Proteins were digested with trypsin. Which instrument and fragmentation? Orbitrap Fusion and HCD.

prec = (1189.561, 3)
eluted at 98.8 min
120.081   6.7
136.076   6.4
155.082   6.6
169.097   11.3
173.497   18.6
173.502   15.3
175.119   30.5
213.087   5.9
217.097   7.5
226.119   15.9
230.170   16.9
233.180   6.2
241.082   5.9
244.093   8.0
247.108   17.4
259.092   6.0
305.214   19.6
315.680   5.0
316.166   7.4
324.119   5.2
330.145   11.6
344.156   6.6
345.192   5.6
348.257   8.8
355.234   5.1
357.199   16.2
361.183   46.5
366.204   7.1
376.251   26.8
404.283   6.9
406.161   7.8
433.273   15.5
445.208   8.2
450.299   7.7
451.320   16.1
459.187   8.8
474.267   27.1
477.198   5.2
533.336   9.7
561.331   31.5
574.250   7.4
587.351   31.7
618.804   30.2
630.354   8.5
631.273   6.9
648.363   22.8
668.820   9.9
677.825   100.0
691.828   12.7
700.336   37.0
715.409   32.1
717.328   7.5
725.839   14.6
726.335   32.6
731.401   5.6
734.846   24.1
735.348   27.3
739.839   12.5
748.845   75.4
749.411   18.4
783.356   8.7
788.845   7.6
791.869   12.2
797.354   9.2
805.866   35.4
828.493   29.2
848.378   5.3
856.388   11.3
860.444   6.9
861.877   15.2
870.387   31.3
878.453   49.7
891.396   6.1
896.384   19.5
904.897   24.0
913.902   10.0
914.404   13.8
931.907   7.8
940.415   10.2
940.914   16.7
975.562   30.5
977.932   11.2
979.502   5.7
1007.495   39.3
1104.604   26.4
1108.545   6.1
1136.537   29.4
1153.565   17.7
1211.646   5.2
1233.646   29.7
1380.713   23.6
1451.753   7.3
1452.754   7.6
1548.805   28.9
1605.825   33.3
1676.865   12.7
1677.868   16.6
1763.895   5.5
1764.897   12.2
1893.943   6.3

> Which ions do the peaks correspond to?
y1 175.119, y3 361.183, y4 474.267, y5 587.351, y6 715.409, y7 828.493, y8 975.562, y9 1104.604, y10 1233.646, y11 1380.713, y12 1451.753, y13 1548.805, y14 1605.825, y15 1676.865, y16 1763.895, b1 376.251, b2 433.273, b3 561.331, b4 648.363, b5 749.411, b6 878.453, b7 1007.495, b8 1136.537, y3-NH3 344.156, b4-H2O 630.354, b5-H2O 731.401, b6-H2O 860.444, a1 348.257, a3 533.336, a7 979.502, a8 1108.545, GP internal 155.082, PA internal 169.097, AGP internal 226.119, EE-H2O internal 241.082, NE internal 244.093, EE internal 259.092, PAF internal 316.166, LQL internal 355.234, FEE internal 406.161, PAFE internal 445.208, AFEE internal 477.198, PAFEE internal 574.250, imm(F) 120.081, imm(Y) 136.076, cleaved tag 305.214, y12 isotope 1452.754, y15 isotope 1677.868

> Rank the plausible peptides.
[TMTpro]-AGQSTEEEM[Oxidation]YNNESAGPAFEEFLQLLGER - near certain, 99%

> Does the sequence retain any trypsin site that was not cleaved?
None.